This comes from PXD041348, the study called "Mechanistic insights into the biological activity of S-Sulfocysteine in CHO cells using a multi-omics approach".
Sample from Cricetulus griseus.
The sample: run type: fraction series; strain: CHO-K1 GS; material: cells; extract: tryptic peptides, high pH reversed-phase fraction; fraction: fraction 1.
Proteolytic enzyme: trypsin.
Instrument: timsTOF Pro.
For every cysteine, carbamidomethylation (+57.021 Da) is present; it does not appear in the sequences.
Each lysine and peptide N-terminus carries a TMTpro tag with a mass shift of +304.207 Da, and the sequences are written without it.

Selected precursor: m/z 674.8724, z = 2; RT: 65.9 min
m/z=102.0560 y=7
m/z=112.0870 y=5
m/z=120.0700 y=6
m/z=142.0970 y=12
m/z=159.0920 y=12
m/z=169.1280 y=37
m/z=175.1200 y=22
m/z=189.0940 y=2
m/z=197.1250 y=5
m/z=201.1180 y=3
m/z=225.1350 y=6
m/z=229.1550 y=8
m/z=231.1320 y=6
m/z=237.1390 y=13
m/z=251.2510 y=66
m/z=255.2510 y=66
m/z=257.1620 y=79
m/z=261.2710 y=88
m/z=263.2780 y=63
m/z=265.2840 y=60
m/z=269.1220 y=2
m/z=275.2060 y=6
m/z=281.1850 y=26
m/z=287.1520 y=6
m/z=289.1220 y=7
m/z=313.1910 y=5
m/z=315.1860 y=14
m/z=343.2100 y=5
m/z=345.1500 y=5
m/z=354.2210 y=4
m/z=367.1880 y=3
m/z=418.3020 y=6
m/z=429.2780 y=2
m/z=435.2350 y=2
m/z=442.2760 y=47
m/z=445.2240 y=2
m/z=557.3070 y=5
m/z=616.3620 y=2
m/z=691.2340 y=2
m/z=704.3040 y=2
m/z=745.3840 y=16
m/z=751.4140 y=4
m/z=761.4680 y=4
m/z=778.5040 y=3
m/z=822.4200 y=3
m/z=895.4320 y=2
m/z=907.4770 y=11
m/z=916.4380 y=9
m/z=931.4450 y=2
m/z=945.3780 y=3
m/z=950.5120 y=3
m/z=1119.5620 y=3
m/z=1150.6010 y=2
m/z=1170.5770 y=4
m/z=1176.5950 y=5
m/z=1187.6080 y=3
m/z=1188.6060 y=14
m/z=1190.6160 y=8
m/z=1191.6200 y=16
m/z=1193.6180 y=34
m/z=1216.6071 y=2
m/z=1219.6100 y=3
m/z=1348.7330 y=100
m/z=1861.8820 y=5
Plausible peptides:
1. LSGTEDAPVR - 90%
Mods: only the fixed ones
Chemical formula: C51[13C]7H98N14[15N]2O20
Precursor mass error: -1.2 ppm
Bonds covered: 4 of 9
Measured neutral mass: 1347.730 Da
Marked peaks: 102.0560 is Imm-E, 112.0870 is Imm-R-NH3, 175.1200 is y1, 257.1620 is y2-NH3, 354.2210 is y3-NH3, 418.3020 is b1, 442.2760 is y4, 557.3070 is y5, 907.4770 is b6, 931.4450 is y9